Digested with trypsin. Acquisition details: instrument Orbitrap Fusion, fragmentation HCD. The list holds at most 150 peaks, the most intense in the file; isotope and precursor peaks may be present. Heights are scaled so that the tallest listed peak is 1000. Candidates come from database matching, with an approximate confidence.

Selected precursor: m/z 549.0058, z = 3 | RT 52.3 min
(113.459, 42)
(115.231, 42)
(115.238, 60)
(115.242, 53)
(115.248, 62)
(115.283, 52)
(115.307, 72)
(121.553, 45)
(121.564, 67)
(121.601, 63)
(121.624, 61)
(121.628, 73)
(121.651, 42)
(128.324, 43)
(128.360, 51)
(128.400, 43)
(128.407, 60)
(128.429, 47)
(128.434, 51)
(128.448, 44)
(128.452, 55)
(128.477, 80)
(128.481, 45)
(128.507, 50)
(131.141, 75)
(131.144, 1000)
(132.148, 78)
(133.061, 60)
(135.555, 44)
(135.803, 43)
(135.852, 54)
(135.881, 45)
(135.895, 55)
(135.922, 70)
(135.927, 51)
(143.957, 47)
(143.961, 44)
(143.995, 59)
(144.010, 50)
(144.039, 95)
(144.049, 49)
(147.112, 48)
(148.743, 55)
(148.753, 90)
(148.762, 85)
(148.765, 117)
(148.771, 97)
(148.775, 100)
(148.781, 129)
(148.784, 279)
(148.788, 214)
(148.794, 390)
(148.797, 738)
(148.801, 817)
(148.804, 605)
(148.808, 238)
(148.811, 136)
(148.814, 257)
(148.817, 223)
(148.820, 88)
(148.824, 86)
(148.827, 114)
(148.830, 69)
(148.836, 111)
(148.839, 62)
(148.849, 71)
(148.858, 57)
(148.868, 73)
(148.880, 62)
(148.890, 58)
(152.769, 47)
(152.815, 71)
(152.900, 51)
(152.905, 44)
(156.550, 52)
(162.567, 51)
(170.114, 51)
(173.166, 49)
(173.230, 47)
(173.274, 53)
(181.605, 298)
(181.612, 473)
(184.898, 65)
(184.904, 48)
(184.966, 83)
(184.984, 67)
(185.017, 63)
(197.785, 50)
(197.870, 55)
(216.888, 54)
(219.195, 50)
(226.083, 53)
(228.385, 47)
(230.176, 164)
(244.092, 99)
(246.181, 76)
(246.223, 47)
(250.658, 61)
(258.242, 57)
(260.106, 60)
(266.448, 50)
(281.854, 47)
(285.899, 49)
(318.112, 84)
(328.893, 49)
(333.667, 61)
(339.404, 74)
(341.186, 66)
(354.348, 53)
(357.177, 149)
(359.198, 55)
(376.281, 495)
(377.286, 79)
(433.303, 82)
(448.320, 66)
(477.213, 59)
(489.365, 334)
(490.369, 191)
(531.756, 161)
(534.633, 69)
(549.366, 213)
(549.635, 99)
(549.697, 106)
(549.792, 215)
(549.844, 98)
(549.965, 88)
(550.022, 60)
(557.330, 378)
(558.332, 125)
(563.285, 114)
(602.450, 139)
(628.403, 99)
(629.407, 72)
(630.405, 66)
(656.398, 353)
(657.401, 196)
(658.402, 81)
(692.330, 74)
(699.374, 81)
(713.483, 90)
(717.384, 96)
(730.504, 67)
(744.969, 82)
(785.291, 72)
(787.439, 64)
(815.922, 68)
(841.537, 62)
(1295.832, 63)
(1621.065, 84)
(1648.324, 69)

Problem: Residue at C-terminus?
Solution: Lysine [K].

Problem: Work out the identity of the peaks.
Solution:
ion	m/z
y1	376.281
y2	489.365
y3	602.450
y4	730.504
b5	557.330
b6	656.398
b7	787.439
y4-NH3	713.483
y5-NH3	841.537
a6	628.403
reporter	131.141
reporter	131.144
reporter M+1	132.148
y1 M+1	377.286
y2 M+1	490.369
b5 M+1	558.332
a6 M+1	629.407
b6 M+1	657.401
b6 M+2	658.402

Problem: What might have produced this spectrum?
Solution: (tmt)-AGAAGVMQQIIK(tmt)
Reliability: 0.99
Runners-up: none close

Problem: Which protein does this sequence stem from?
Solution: 23S rRNA (uracil(1939)-C(5))-methyltransferase RlmD (rlmD, Q8XED8), residues 367 to 378.